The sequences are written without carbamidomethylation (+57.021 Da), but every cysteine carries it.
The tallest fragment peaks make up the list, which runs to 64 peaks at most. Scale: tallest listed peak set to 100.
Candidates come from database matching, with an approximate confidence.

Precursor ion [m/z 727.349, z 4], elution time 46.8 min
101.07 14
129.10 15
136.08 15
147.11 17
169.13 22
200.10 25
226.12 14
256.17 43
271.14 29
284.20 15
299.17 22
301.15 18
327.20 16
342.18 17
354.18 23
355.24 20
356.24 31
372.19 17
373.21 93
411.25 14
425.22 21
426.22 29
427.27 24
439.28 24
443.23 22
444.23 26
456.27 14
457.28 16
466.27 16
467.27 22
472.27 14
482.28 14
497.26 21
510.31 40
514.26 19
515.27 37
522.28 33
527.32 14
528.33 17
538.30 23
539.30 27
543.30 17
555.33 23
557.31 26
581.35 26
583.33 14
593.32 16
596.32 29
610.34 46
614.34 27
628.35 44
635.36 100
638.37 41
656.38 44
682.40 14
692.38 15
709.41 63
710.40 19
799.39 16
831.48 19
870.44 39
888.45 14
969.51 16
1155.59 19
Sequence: KYVMLPVADQNNCVQHYEGSTVPEK, probability 0.80; or anything else, probability 0.20
Measured neutral mass: 2905.367 Da
Ion assignments:
ion	m/z
Q immonium	101.07
y1-H2O	129.10
Y immonium	136.08
y1	147.11
y3	373.21
y4	472.27
b4	522.28
b5	635.36
b7	831.48

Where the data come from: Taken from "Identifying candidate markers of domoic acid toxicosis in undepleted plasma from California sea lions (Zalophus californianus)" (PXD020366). Sample species: Zalophus californianus. Experimental condition: material: plasma, undepleted. Protein digestion was performed with trypsin. Instrument for these spectra: Orbitrap Fusion Lumos.